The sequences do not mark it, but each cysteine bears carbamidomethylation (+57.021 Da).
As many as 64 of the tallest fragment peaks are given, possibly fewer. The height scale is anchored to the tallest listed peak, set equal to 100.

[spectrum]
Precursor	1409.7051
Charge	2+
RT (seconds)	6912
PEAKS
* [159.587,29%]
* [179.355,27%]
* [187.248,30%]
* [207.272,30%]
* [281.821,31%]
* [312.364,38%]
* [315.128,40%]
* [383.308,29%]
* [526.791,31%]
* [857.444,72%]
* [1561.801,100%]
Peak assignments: 857.444 is y8, 1561.801 is y14, 315.128 is b3
Sequences that fit:
1) AQDLPADVQTAFPHELEVPALSEGQR (confidence 60%)
Precursor neutral mass: 2817.396 Da

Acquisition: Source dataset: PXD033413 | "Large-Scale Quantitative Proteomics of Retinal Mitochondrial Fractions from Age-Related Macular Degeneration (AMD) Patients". Sample source (organism): Homo sapiens. Recorded for this sample: material: retinal pigment epithelium, organelle-enriched fraction; clinical group: early AMD (Minnesota Grading System stage 2). Cleaved with trypsin. Mass spectrometer: Orbitrap Fusion Lumos.